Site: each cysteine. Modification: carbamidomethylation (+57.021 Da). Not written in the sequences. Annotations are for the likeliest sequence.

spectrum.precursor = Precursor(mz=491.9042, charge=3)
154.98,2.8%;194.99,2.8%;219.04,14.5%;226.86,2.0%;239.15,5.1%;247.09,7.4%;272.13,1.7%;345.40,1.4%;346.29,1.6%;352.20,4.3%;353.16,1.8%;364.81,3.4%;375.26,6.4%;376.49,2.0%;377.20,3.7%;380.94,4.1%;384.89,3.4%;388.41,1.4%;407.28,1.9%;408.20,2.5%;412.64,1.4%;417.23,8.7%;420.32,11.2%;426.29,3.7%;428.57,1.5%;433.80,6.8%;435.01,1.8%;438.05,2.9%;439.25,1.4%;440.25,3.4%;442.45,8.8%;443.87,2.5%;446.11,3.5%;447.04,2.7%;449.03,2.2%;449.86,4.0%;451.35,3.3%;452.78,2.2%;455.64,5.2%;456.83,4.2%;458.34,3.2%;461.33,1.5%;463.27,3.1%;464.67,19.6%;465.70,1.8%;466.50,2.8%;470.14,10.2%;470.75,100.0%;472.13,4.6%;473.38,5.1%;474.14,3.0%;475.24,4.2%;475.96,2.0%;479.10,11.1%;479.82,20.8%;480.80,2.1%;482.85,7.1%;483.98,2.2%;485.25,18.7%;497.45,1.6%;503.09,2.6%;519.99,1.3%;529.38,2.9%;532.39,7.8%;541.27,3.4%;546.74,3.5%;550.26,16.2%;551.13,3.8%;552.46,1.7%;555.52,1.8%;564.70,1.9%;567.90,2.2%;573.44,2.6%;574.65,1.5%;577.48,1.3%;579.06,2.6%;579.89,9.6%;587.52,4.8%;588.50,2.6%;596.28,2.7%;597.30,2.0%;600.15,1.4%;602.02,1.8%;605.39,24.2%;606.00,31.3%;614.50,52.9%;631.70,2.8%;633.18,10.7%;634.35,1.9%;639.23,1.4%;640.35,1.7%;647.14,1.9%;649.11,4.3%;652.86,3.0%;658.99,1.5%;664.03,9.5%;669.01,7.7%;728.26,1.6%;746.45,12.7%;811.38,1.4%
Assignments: 614.50 y11^2+, 605.39 y11-18^2+, 550.26 y10^2+, 219.04 a2, 746.45 y7, 633.18 y6, 664.03 y12^2+, 442.45 y8^2+, 417.23 y4, 532.39 y5, 247.09 b2, 375.26 b3, 634.35 y6 isotope
Top candidate: M[+15.9949]VQDTHLTDAAQK (0.99)
Modifications: oxidation on M1; Formula: C60H100N18O23S; Theoretical neutral mass: 1472.6929 Da; Precursor mass error: -1.5 ppm; Matched intensity: 29%; Cleavages seen: 8 of 12; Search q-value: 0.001; Precursor neutral mass: 1472.691 Da

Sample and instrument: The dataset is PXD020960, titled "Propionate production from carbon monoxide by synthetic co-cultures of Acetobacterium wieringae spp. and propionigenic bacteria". Species in the dataset: Acetobacterium wieringae and Anaerotignum neopropionicum DSM 3847. Cell pellets lysed in SDS buffer with sonication; 60 µg protein run shortly on SDS-PAGE, lane cut into four slices, reduced, alkylated, in-gel trypsin digested, C18 cleanup; nanoLC C18 reversed phase, LTQ-Orbitrap XL positive mode, data-dependent CID MS/MS, label-free quantitation. Recorded for this sample: strain: Acetobacterium wieringae strain JM + Anaerotignum neopropionicum DSM 3847; material: cell pellet; treatment: carbon monoxide with 20 mM acetate; medium: basal medium with 1 mM formate, 0.1 g/L yeast extract, 20 mM acetate, CO/N2/CO2 (50:30:20) headspace; time: day 15; extract: SDS lysate, in-gel trypsin digest; fraction: gel slice 1. The digest was prepared with trypsin. Fragment ions were generated by CID. Fragment masses are of low resolution, good to about 0.5 m/z.